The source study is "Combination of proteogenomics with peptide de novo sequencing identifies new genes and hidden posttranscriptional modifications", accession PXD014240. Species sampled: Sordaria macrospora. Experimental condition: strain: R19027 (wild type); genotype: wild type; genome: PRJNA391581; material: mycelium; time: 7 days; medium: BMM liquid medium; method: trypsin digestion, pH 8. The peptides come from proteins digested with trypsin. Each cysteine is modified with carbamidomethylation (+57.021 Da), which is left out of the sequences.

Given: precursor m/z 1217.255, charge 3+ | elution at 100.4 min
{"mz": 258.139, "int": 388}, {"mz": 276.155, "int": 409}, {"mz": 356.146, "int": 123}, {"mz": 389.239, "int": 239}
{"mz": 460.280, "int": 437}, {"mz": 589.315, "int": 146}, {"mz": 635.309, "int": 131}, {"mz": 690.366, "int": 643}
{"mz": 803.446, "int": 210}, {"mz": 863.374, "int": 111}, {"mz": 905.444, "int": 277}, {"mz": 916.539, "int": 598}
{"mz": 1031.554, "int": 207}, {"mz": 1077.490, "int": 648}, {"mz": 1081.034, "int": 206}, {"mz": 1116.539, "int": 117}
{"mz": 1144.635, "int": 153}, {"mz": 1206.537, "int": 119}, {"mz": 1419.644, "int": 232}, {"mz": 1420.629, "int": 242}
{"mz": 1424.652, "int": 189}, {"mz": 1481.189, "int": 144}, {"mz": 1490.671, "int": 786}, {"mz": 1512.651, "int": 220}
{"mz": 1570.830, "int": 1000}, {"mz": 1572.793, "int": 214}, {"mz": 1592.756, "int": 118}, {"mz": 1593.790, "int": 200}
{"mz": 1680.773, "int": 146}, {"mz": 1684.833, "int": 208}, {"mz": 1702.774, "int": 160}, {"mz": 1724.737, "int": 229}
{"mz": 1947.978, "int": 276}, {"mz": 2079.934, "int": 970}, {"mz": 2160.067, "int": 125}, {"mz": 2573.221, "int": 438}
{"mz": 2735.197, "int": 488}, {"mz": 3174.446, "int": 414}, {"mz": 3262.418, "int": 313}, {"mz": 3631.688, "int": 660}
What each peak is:
mz,ion
276.155,y2 +EK
389.239,y3 +I
460.280,y4 +A
589.315,y5 +E
690.366,y6 +T
803.446,y7 +I
916.539,y8 +L
1031.554,y9 +D
1144.635,y10 +L
1570.830,y14
1684.833,y15 +N
2160.067,y19
2573.221,y24
635.309,b6
905.444,b9 +GNV
1077.490,b11 +GD
1206.537,b12 +E
1419.644,b15 +GGV
1490.671,b16 +A
1724.737,b18 +PD(+21.98)
2079.934,b21 +IQN
356.146,internal-PEE
Call: KYGQSAGNVGDEGGVAPDIQNPEEALDLITEAIEK + a sodium ion in place of a proton (+21.982 Da) (site open) (fairly confident)
Neutral mass: 3648.743 Da